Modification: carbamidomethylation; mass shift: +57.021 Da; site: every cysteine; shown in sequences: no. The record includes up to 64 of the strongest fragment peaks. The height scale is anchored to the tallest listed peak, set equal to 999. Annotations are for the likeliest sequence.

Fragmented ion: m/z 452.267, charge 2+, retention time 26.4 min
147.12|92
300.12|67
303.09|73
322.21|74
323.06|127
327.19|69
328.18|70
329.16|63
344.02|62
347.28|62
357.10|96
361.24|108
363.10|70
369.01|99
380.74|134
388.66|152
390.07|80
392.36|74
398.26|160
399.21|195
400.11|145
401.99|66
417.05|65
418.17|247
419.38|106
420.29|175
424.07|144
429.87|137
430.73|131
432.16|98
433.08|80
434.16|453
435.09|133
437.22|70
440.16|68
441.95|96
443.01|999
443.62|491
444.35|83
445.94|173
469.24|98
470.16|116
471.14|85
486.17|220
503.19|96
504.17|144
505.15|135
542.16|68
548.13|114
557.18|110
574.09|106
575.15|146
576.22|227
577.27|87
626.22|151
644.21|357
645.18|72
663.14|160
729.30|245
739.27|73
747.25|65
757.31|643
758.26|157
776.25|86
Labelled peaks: 147.12 [y1 +K], 347.28 [y3 +SI], 418.17 [y4 +A], 747.25 [y7 +SLE], 357.10 [b3 +RSL], 486.17 [b4 +E], 557.18 [b5 +A], 644.21 [b6 +S], 757.31 [b7 +I], 469.24 [b4-NH3], 626.22 [b6-H2O], 739.27 [b7-H2O], 729.30 [y7-H2O or a7], 443.01 [p-H2O++], 645.18 [b6 M+1], 758.26 [b7 M+1]
First choice: RSLEASIK (99%)
Modified residues: none; Monoisotopic mass: 902.5185 Da; Cleavages seen: 6 of 7; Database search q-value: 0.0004; Protein: NADH-quinone oxidoreductase subunit N (nuoN, P0AFF1); Position in protein: 151-158; Precursor neutral mass: 902.519 Da; Stretches of unproven order: S2-L3

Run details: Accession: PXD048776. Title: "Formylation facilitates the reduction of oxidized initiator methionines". The sample derives from Escherichia coli. Proteins were subjected to digestion with trypsin. Tandem mass spectra were obtained by CID. MS2 resolution: low (0.5 m/z tolerance).